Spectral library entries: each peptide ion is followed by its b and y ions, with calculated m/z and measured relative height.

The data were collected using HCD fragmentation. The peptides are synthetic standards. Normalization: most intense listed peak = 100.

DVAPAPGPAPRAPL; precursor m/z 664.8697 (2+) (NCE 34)
132.102 [1] <y1>
215.103 [31] <b2>
229.155 [6] <y2>
286.140 [12] <b3>
300.192 [1] <y3>
361.221 [27] <y7^2>
383.193 [9] <b4>
389.732 [6] <y8^2>
438.259 [100] <y9^2>
454.230 [2] <b5>
456.293 [1] <y4>
473.777 [7] <y10^2>
522.303 [7] <y11^2>
550.796 [1] <b12^2>
553.346 [23] <y5>
557.822 [5] <y12^2>
608.304 [3] <b7>
624.383 [4] <y6>
721.436 [20] <y7>
778.457 [23] <y8>
875.510 [75] <y9>
946.547 [9] <y10>
1029.548 [1] <b11>
1043.600 [26] <y11>
1100.585 [1] <b12>
1114.637 [3] <y12>

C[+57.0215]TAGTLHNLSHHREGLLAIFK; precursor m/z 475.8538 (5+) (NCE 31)
147.113 [77] <y1>
262.086 [25] <b2>
294.181 [100] <y2>
296.197 [10] <y5^2>
333.123 [4] <b3>
395.236 [6] <y10^3>
407.265 [27] <y3>
428.193 [4] <b8^2>
478.302 [53] <y4>
523.821 [6] <y9^2>
545.642 [14] <y14^3>
557.930 [5] <b15^3>
591.329 [52] <y15^3>
592.351 [36] <y10^2>
595.625 [11] <b16^3>
629.023 [4] <y16^3>
633.320 [10] <b17^3>
662.706 [6] <y17^3>
681.713 [32] <y18^3>
704.396 [23] <y12^2>
705.392 [14] <y19^3>
817.960 [22] <y14^2>
836.392 [4] <b15^2>
886.489 [11] <y15^2>
892.934 [6] <b16^2>
949.476 [14] <b17^2>

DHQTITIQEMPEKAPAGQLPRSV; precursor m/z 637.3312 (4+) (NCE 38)
118.086 [47] <y1>
205.118 [4] <y2>
229.640 [7] <y4^2>
253.093 [48] <b2>
298.145 [5] <b5^2>
348.669 [10] <b6^2>
381.152 [29] <b3>
405.211 [4] <b7^2>
458.272 [82] <y4>
462.767 [16] <y9^2>
482.199 [35] <b4>
533.762 [4] <b9^2>
562.333 [6] <y11^2>
571.356 [22] <y5>
595.283 [17] <b5>
675.380 [26] <y13^2>
696.331 [30] <b6>
699.415 [8] <y6>
740.901 [5] <y14^2>
756.436 [19] <y7>
809.415 [7] <b7>
827.473 [17] <y8>
924.526 [100] <y9>
937.474 [10] <b8>
995.563 [37] <y10>
1066.516 [8] <b9>
1083.583 [5] <y20^2>
1123.658 [9] <y11>
1349.754 [5] <y13>

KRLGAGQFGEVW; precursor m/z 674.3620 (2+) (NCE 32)
205.097 [64] <y1>
285.203 [5] <b2>
304.166 [35] <y2>
356.217 [5] <b7^2>
429.751 [4] <b8^2>
433.208 [4] <y3>
455.309 [3] <b4>
458.262 [14] <b9^2>
522.783 [100] <b10^2>
526.346 [4] <b5>
572.317 [49] <b11^2>
583.367 [5] <b6>
711.426 [21] <b7>
858.494 [16] <b8>
915.516 [14] <b9>
1044.558 [93] <b10>
1143.627 [20] <b11>
1219.622 [3] <y11>

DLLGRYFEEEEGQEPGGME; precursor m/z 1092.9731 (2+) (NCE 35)
148.060 [10] <y1>
229.118 [6] <b2>
279.101 [11] <y2>
336.122 [4] <y3>
342.202 [2] <b3>
393.144 [7] <y4>
399.224 [1] <b4>
490.197 [100] <y5>
555.325 [8] <b5>
562.275 [2] <b9^2>
619.239 [2] <y6>
626.796 [1] <b10^2>
718.388 [3] <b6>
719.828 [1] <b12^2>
865.457 [4] <b7>
994.499 [10] <b8>
1123.542 [8] <b9>
1252.584 [7] <b10>
1381.627 [4] <b11>
1438.649 [2] <b12>
1566.707 [2] <b13>
1695.750 [1] <b14>

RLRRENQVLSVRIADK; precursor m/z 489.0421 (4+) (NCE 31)
147.113 [36] <y1>
262.140 [2] <y2>
291.701 [18] <b4^2>
318.518 [3] <b7^3>
333.177 [2] <y3>
351.541 [7] <b8^3>
389.235 [8] <b9^3>
503.302 [7] <b12^3>
526.807 [3] <b8^2>
564.676 [4] <b14^3>
583.349 [4] <b9^2>
603.018 [100] <b15^3>
686.383 [2] <y12^2>
788.462 [4] <y7>

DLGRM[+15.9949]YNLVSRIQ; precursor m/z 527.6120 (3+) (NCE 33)
147.076 [59] <y1>
221.624 [1] <b4^2>
229.118 [20] <b2>
260.160 [7] <y2>
286.140 [1] <b3>
295.142 [1] <b5^2>
301.685 [3] <y5^2>
358.227 [1] <y6^2>
376.673 [2] <b6^2>
416.262 [4] <y3>
433.695 [12] <b7^2>
442.241 [3] <b4>
490.237 [11] <b8^2>
503.294 [100] <y4>
589.276 [3] <b5>
602.362 [61] <y5>
648.348 [1] <y10^2>
661.338 [3] <b11^2>
676.859 [30] <y11^2>
715.446 [15] <y6>
717.880 [1] <b12^2>
733.401 [1] <y12^2>
752.340 [5] <b6>
829.489 [3] <y7>
866.383 [15] <b7>
979.467 [5] <b8>
992.552 [1] <y8>

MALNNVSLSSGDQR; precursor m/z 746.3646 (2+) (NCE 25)
175.119 [3] <y1>
203.085 [13] <b2>
303.178 [14] <y2>
316.169 [9] <b3>
430.212 [3] <b4>
475.226 [11] <y4>
544.255 [4] <b5>
562.258 [14] <y5>
643.323 [12] <b6>
645.326 [12] <y12^2>
649.290 [34] <y6>
680.844 [3] <y13^2>
762.374 [18] <y7>
843.439 [3] <b8>
849.406 [100] <y8>
948.474 [25] <y9>
1062.517 [21] <y10>
1176.560 [19] <y11>
1289.644 [3] <y12>
1360.682 [2] <y13>

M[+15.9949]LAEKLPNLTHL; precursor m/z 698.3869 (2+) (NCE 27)
132.102 [7] <y1>
261.127 [58] <b2>
269.161 [100] <y2>
332.164 [38] <b3>
370.208 [26] <y3>
461.206 [24] <b4>
468.287 [8] <y8^2>
483.293 [7] <y4>
568.327 [23] <y10^2>
589.301 [14] <b5>
624.869 [11] <y11^2>
632.840 [42] <b11^2>
694.388 [92] <y6>
702.385 [50] <b6>
807.472 [44] <y7>
913.481 [8] <b8>
935.567 [34] <y8>
1026.565 [16] <b9>
1064.610 [46] <y9>
1127.613 [46] <b10>
1135.647 [54] <y10>

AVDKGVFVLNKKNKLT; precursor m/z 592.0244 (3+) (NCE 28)
120.066 [18] <y1>
171.113 [32] <b2>
233.150 [14] <y2>
286.140 [13] <b3>
359.200 [3] <b7^2>
361.245 [4] <y3>
366.242 [4] <y6^2>
408.734 [3] <b8^2>
414.235 [3] <b4>
423.264 [8] <y7^2>
471.256 [5] <b5>
475.287 [4] <y4>
479.806 [14] <y8^2>
570.325 [12] <b6>
586.345 [100] <b11^2>
602.874 [12] <y10^2>
603.382 [24] <y5>
650.393 [6] <b12^2>
652.408 [6] <y11^2>
680.919 [60] <y12^2>
707.414 [6] <b13^2>
717.393 [29] <b7>
731.477 [8] <y6>
744.967 [29] <y13^2>
771.462 [28] <b14^2>
802.480 [88] <y14^2>
816.461 [28] <b8>
828.004 [10] <b15^2>
845.520 [20] <y7>
929.545 [4] <b9>
958.604 [12] <y8>
1043.588 [5] <b10>
1057.673 [4] <y9>

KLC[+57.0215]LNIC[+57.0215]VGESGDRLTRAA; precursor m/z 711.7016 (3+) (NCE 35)
161.092 [4] <y2>
242.186 [13] <b2>
344.217 [18] <y6^2>
402.217 [9] <b3>
418.241 [3] <y4>
473.757 [23] <y9^2>
515.301 [5] <b4>
531.325 [3] <y5>
566.789 [14] <y11^2>
594.299 [5] <b10^2>
616.323 [11] <y12^2>
629.344 [5] <b5>
687.426 [11] <y6>
696.338 [45] <y13^2>
742.428 [6] <b6>
752.880 [35] <y14^2>
801.890 [5] <b14^2>
809.902 [59] <y15^2>
858.432 [3] <b15^2>
866.444 [44] <y16^2>
946.459 [100] <y17^2>
1003.001 [48] <y18^2>

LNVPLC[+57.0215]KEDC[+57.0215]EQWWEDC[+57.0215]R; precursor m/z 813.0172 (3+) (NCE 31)
175.119 [11] <y1>
228.134 [100] <b2>
327.203 [12] <b3>
335.150 [29] <y2>
450.177 [12] <y3>
579.219 [21] <y4>
765.298 [36] <y5>
951.378 [34] <y6>
954.508 [4] <b8>
1055.924 [61] <y15^2>
1079.436 [7] <y7>
1105.459 [10] <y16^2>

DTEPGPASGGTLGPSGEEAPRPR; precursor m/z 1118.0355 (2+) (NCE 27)
175.119 [1] <y1>
272.172 [3] <y2>
525.326 [3] <y4>
596.363 [7] <y5>
668.289 [1] <b7>
725.405 [4] <y6>
740.879 [1] <y15^2>
784.395 [1] <y16^2>
868.440 [4] <y18^2>
945.477 [82] <y20^2>
1009.998 [1] <y21^2>
1060.522 [100] <y22^2>
1083.495 [1] <b12>
1095.554 [1] <y10>
1140.517 [1] <b13>
1152.576 [3] <y11>

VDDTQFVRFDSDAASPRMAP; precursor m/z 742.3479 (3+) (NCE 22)
116.071 [18] <y1>
187.108 [8] <y2>
215.103 [9] <b2>
330.130 [12] <b3>
431.177 [15] <b4>
559.236 [22] <b5>
706.304 [23] <b6>
710.836 [75] <y13^2>
760.370 [73] <y14^2>
805.373 [10] <b7>
833.904 [100] <y15^2>
897.933 [26] <y16^2>
948.457 [9] <y17^2>
1005.971 [23] <y18^2>
1063.484 [19] <y19^2>